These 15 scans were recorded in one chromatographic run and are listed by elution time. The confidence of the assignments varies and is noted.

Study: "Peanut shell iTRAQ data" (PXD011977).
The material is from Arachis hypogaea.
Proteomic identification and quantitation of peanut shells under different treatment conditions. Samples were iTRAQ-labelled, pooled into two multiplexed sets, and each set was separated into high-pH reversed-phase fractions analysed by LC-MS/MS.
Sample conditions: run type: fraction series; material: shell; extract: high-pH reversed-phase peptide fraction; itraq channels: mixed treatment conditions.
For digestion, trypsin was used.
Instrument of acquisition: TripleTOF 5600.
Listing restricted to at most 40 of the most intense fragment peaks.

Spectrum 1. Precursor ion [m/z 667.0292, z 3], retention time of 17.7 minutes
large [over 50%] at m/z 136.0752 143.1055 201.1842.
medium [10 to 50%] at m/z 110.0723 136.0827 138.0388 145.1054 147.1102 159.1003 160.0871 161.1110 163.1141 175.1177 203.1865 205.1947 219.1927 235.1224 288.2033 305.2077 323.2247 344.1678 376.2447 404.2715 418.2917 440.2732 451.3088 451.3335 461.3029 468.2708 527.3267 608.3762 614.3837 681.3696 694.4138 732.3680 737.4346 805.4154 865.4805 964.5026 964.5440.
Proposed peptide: [iTRAQ8plex]-VGFEQVVNQNEK[iTRAQ8plex]
How sure: very likely
Competing matches: n/a
Fragment assignments: 694.41 = y3+, 461.30 = b2+, 608.38 = b3+, 737.43 = b4+, 865.48 = b5+, 964.54 = b6+

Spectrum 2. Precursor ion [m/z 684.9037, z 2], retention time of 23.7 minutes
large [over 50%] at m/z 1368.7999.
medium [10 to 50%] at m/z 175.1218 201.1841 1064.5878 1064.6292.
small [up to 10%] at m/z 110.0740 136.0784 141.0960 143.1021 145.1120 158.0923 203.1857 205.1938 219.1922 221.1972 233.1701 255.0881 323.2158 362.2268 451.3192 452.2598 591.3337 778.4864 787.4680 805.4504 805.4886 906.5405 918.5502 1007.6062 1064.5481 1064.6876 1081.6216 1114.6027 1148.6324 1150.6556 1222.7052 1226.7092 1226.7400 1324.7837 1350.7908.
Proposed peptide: [iTRAQ8plex]-GTQITLYLR
How sure: near certain
Competing matches: n/a
Fragment assignments: 175.12 = y1+, 778.49 = y6+, 906.54 = y7+, 1007.61 = y8+, 591.33 = b3+, 918.55 = b6+, 1081.62 = b7+, 158.09 = y1-NH3+, 787.47 = b5-H2O+, 1064.59 = b7-NH3+, 136.08 = immonium Y

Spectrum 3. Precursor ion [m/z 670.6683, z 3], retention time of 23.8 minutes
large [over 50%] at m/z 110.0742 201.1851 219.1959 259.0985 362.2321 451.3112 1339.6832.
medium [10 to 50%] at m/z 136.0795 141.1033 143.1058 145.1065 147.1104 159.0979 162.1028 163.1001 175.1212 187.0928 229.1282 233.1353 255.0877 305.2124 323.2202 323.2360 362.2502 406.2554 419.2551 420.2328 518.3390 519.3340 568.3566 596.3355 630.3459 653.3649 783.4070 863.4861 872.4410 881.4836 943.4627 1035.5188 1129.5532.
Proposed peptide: [iTRAQ8plex]-GPHGLDWANQPNPFR
How sure: near certain
Competing matches: n/a
Fragment assignments: 175.12 = y1+, 630.35 = y5+, 872.44 = y7+, 943.46 = y8+, 1129.55 = y9+, 362.23 = b1+, 596.34 = b3+, 653.36 = b4+, 881.48 = b6+, 568.36 = a3+, 110.07 = immonium H, 305.21 = tag ion

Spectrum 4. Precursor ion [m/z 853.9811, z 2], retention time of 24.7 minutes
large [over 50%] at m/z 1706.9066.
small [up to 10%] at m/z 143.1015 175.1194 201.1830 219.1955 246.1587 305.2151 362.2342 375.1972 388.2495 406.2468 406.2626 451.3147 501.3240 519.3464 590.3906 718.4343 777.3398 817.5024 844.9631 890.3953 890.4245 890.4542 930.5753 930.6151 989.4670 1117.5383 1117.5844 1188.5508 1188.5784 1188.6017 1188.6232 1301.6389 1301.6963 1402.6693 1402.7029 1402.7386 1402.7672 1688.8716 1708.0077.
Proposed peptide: [iTRAQ8plex]-TLAQVIGSEEEAR
How sure: near certain
Competing matches: n/a
Fragment assignments: 175.12 = y1+, 246.16 = y2+, 375.20 = y3+, 777.34 = y7+, 890.42 = y8+, 1117.54 = y10+, 1188.58 = y11+, 406.26 = b1+, 519.35 = b2+, 590.39 = b3+, 718.43 = b4+, 817.50 = b5+, 930.58 = b6+, 501.32 = b2-H2O+, 844.96 = precursor-H2O++, 305.22 = tag ion

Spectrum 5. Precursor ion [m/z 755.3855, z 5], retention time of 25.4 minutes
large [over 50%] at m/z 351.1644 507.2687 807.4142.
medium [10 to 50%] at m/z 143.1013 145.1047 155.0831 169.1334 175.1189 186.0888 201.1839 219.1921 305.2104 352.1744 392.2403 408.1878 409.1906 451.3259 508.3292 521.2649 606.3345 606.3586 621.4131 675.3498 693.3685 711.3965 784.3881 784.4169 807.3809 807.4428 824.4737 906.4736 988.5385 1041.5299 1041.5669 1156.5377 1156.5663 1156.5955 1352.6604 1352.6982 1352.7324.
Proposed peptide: [iTRAQ8plex]-SDVSNVVNADEFEYK[iTRAQ8plex]DPVDGSISSHQGIR
How sure: very likely
Competing matches: n/a
Fragment assignments: 175.12 = y1+, 784.42 = y7+, 1041.53 = y10+, 521.26 = y10++, 1156.57 = y11+, 1352.70 = y13+, 392.24 = b1+, 507.27 = b2+, 606.33 = b3+, 693.37 = b4+, 807.41 = b5+, 906.47 = b6+, 675.35 = b4-H2O+, 988.54 = b7-NH3+, 711.40 = internal YK[iTRAQ8plex]D, 305.21 = tag ion

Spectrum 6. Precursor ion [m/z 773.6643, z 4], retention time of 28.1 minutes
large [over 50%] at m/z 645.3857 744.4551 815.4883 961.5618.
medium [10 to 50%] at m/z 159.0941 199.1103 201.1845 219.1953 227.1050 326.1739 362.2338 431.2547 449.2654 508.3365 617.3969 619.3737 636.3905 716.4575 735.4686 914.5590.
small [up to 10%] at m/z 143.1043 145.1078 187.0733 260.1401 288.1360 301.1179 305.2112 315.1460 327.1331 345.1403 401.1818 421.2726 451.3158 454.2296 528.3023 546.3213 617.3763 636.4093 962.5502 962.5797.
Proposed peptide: [iTRAQ8plex]-GSPVVAVGEDGQTWQTDVPEVQGK[iTRAQ8plex]
How sure: near certain
Competing matches: n/a
Fragment assignments: 451.32 = y1+, 508.34 = y2+, 636.39 = y3+, 735.47 = y4+, 961.56 = y6+, 362.23 = b1+, 449.27 = b2+, 546.32 = b3+, 645.39 = b4+, 744.46 = b5+, 815.49 = b6+, 914.56 = b7+, 619.37 = y3-NH3+, 431.25 = b2-H2O+, 528.30 = b3-H2O+, 421.27 = a2+, 716.46 = a5+, 260.14 = internal TW-CO, 288.14 = internal TW, 315.15 = internal WQ, 345.14 = internal QTD, 454.23 = internal PEVQ, 159.09 = immonium W, 305.21 = tag ion

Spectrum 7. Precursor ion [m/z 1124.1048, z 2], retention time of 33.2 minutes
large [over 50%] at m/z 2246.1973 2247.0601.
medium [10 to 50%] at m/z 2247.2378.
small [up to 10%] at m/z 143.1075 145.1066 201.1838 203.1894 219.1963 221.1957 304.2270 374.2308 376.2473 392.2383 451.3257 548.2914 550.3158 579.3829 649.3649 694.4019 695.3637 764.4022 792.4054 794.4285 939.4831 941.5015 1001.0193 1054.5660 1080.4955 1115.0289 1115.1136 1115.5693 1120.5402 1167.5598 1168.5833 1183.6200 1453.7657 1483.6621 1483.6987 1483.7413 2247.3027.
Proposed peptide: [iTRAQ8plex]-ENFVFLEQDQLEK[iTRAQ8plex]
How sure: very likely
Competing matches: n/a
Fragment assignments: 451.33 = y1+, 1453.77 = y9+, 548.29 = b2+, 695.36 = b3+, 794.43 = b4+, 941.50 = b5+, 1054.57 = b6+, 1183.62 = b7+, 1115.11 = precursor-H2O++, 1115.57 = precursor-NH3++

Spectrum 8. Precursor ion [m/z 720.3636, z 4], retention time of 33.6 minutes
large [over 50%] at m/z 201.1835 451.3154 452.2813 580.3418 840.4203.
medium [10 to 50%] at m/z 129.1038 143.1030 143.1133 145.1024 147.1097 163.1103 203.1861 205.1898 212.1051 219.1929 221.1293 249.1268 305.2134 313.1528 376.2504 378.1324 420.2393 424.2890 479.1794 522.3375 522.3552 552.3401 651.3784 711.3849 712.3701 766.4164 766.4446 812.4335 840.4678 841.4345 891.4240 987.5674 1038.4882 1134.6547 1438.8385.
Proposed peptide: [iTRAQ8plex]-FQMEPNTGVTFDDVAGVDEAK[iTRAQ8plex]
How sure: very likely
Competing matches: n/a
Fragment assignments: 451.32 = y1+, 522.36 = y2+, 766.42 = y4+, 452.28 = b1+, 580.34 = b2+, 711.38 = b3+, 840.42 = b4+, 424.29 = a1+, 552.34 = a2+, 812.43 = a4+, 212.11 = internal PN, 313.15 = internal PNT, 378.13 = internal FDD, 479.18 = internal TFDD, 305.21 = tag ion

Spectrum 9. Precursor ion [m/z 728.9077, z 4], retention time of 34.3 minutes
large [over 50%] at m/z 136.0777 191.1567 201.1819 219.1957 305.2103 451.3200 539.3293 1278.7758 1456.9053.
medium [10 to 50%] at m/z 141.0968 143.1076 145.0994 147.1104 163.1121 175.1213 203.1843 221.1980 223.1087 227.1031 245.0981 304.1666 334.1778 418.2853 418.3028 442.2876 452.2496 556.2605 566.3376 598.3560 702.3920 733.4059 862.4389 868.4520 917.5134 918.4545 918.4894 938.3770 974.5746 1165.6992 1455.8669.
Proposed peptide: [iTRAQ8plex]-LAEDK[iTRAQ8plex]IPELTDIVGDEDK[iTRAQ8plex]
How sure: very likely
Competing matches: n/a
Fragment assignments: 451.32 = y1+, 566.34 = y2+, 418.30 = b1+, 733.41 = b4+, 1165.70 = b5+, 1278.78 = b6+, 917.51 = b11++, 305.21 = tag ion

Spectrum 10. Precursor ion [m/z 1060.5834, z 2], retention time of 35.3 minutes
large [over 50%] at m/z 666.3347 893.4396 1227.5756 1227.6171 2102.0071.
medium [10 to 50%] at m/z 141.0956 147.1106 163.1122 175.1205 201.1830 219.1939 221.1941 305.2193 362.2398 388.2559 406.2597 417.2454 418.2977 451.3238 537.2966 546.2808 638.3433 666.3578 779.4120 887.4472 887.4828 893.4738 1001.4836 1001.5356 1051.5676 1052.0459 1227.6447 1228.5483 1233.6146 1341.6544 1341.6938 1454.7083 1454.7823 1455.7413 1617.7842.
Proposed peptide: [iTRAQ8plex]-LVQSPNSFFMDVK[iTRAQ8plex]
How sure: likely
Competing matches: [iTRAQ8plex]-MTQSNTHSRVSQIGIR at M+1 (long shot)
Fragment assignments under the best match: 451.32 = y1+, 418.30 = b1+, 1455.74 = b10+, 779.41 = y4-NH3+, 1051.57 = precursor-H2O++

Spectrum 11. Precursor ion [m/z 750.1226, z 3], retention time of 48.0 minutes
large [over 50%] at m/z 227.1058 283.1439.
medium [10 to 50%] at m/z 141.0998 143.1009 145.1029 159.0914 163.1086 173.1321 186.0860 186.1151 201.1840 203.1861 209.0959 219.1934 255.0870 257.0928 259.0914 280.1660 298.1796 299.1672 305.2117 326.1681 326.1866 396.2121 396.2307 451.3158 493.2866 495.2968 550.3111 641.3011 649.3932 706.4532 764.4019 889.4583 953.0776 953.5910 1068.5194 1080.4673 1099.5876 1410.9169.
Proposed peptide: [Acetyl]-TTVPGQLVWEIVK[iTRAQ8plex]K[iTRAQ8plex]
How sure: toss-up
Competing matches: n/a
Fragment assignments: 451.32 = y1+, 1410.92 = y6+, 953.08 = y11++, 227.11 = b2-H2O+, 326.17 = b3-H2O+, 159.09 = immonium W, 305.21 = tag ion

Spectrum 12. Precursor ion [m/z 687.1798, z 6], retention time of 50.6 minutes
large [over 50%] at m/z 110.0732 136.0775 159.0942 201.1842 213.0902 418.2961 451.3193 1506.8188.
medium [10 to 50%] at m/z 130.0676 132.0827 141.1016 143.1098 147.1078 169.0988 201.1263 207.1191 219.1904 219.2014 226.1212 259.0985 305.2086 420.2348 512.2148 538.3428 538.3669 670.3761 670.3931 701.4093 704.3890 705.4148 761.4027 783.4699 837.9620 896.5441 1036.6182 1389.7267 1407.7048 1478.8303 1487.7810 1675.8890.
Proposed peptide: [iTRAQ8plex]-IHDLIGTHTDVPAPDMGTGPQTMAWILDEYSK[iTRAQ8plex]
How sure: very likely
Competing matches: n/a
Fragment assignments: 451.32 = y1+, 538.34 = y2+, 701.41 = y3+, 418.30 = b1+, 670.38 = b3+, 783.47 = b4+, 896.54 = b5+, 704.39 = b10++, 1506.82 = b11+, 837.96 = b13++, 1036.62 = b7-H2O+, 1389.73 = b10-H2O+, 1478.83 = a11+, 141.10 = internal PA-CO, 169.10 = internal PA, 512.21 = internal PAPDM, 110.07 = immonium H, 136.08 = immonium Y, 159.09 = immonium W

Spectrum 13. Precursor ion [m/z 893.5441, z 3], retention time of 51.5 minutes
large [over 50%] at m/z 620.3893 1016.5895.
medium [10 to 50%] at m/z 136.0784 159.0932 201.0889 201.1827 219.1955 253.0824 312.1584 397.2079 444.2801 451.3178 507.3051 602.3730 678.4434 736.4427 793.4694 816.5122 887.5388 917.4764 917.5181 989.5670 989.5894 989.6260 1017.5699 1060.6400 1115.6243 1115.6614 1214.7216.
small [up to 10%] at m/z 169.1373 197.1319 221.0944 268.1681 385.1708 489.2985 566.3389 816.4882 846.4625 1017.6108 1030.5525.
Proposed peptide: [iTRAQ8plex]-TTIPVAEVVYGALAPVDVQK[iTRAQ8plex]
How sure: near certain
Competing matches: n/a
Fragment assignments: 451.32 = y1+, 678.44 = y3+, 793.47 = y4+, 989.59 = y6+, 1060.64 = y7+, 507.31 = b2+, 620.39 = b3+, 816.51 = b5+, 887.54 = b6+, 1016.59 = b7+, 1115.66 = b8+, 1214.72 = b9+, 489.30 = b2-H2O+, 602.37 = b3-H2O+, 397.21 = internal PVAE, 136.08 = immonium Y

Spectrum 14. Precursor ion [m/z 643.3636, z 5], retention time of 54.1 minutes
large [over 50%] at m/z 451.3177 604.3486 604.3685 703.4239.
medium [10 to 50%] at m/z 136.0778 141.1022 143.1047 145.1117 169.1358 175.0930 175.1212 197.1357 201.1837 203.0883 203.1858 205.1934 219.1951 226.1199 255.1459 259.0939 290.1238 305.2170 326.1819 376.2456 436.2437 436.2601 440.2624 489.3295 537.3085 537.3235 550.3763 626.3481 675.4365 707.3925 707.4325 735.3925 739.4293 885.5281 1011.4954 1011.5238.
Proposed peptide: [iTRAQ8plex]-ALDVLSAMAVPVELSDK[iTRAQ8plex]DSLVK[iTRAQ8plex]
How sure: very likely
Competing matches: n/a
Fragment assignments: 451.32 = y1+, 550.38 = y2+, 376.25 = b1+, 489.33 = b2+, 604.37 = b3+, 703.42 = b4+, 885.53 = b6-H2O+

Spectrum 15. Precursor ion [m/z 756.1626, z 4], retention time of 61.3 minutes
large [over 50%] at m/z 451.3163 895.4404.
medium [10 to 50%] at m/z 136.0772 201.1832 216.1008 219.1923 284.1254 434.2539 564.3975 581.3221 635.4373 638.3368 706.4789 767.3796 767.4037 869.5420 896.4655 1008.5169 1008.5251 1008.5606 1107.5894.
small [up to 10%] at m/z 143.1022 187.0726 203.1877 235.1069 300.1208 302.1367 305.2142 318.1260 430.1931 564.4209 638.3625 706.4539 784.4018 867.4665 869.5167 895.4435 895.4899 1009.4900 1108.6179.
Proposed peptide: [iTRAQ8plex]-EFGEQLVSQVDSVTTDLYAALK[iTRAQ8plex]
How sure: near certain
Competing matches: n/a
Fragment assignments: 451.32 = y1+, 564.40 = y2+, 635.44 = y3+, 706.48 = y4+, 869.54 = y5+, 434.25 = b1+, 581.32 = b2+, 638.34 = b3+, 767.38 = b4+, 895.44 = b5+, 1008.53 = b6+, 1107.59 = b7+, 187.07 = internal GE, 235.11 = internal YA, 318.13 = internal TTD, 430.19 = internal SQVD, 136.08 = immonium Y, 305.21 = tag ion